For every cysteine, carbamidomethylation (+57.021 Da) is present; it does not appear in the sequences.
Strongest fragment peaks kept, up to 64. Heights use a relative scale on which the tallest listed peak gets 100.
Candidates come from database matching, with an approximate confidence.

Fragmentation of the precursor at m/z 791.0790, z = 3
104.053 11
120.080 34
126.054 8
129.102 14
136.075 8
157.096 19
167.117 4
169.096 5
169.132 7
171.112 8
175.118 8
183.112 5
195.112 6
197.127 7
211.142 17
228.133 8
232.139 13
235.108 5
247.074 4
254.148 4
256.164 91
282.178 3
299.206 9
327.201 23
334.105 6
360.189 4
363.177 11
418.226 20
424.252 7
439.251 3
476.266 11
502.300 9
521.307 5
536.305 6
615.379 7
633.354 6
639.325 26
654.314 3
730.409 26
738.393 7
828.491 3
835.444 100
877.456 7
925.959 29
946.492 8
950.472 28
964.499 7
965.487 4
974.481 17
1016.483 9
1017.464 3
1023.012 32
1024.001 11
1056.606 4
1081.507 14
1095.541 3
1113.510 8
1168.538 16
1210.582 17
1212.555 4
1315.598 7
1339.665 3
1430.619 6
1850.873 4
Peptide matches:
- GVVAPPPPLLDFSMDPVYLMGR (prob. 99%)
Modified residues: none | Formula: C110H171N25O29S2 | Mass error: +1.5 ppm | Precursor neutral mass: 2370.215 Da
Annotated peaks:
104.053 11 imm M
120.080 34 imm F
126.054 8 unassigned
129.102 14 a2
136.075 8 imm Y
157.096 19 b2
167.117 4 int. PP-CO
169.096 5 int. AP
169.132 7 int. PV-CO
171.112 8 int. VA
175.118 8 y1
183.112 5 unassigned
195.112 6 int. PP
197.127 7 int. PV
211.142 17 int. PL
228.133 8 unassigned
232.139 13 y2
235.108 5 int. FS
247.074 4 int. MD
254.148 4 unassigned
256.164 91 b3
282.178 3 unassigned
299.206 9 a4
327.201 23 b4
334.105 6 int. SMD
360.189 4 int. PVY
363.177 11 y3
418.226 20 y7++
424.252 7 b5
439.251 3 int. PLLD
476.266 11 y4
502.300 9 int. PPPPL
521.307 5 b6
536.305 6 int. PPLLD
615.379 7 int. PPPPLL
633.354 6 int. PPPLLD
639.325 26 y5
654.314 3 unassigned
730.409 26 unassigned
738.393 7 y6
828.491 3 b9
835.444 100 y7
877.456 7 unassigned
925.959 29 y16++
946.492 8 unassigned
950.472 28 y8
964.499 7 unassigned
965.487 4 y17-H2O++
974.481 17 y17++
1016.483 9 unassigned
1017.464 3 unassigned
1023.012 32 y18++
1024.001 11 unassigned
1056.606 4 b11
1081.507 14 y9
1095.541 3 unassigned
1113.510 8 unassigned
1168.538 16 y10
1210.582 17 unassigned
1212.555 4 unassigned
1315.598 7 y11
1339.665 3 unassigned
1430.619 6 y12
1850.873 4 unassigned

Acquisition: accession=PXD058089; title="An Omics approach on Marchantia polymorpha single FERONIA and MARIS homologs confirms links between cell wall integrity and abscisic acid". Sample: Marchantia polymorpha. Conditions of this sample: run type: fraction series; material: thallus with rhizoids; pooled conditions: Tak-1, Tak-2, Mpfer-1, Mpmri-1; extract: strong cation exchange fractionation; fraction: SCX fraction 8. The digestion used trypsin. Instrument: Q Exactive Plus (fragmentation by HCD).